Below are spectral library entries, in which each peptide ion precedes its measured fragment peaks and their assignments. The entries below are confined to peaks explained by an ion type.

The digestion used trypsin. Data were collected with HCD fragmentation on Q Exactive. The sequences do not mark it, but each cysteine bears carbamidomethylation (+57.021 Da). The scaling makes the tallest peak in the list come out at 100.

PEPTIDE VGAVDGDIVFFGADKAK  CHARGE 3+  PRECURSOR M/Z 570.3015
120.081 ... 100 <immonium F>; 129.065 ... 10 <int GA>; 129.102 ... 59 <a2>; 143.117 ... 17 <int AV-CO>; 147.113 ... 20 <y1>; 157.097 ... 54 <b2>; 171.112 ... 8 <int AV>; 201.123 ... 9 <y2-NH3>; 218.150 ... 10 <y2>; 228.134 ... 35 <b3>;
286.139 ... 15 <int AVD>; 288.082 ... 26 <int DGD>; 346.245 ... 27 <y3>; 387.150 ... 13 <int VDGD>; 391.159 ... 7 <int FGAD>; 401.164 ... 12 <int DGDI>; 461.271 ... 7 <y4>; 532.305 ... 7 <y5>; 589.331 ... 46 <y6>; 727.362 ... 10 <b8>;
736.396 ... 48 <y7>; 883.466 ... 65 <y8>; 982.535 ... 35 <y9>; 1382.690 ... 15 <y13>
Certainty: 99%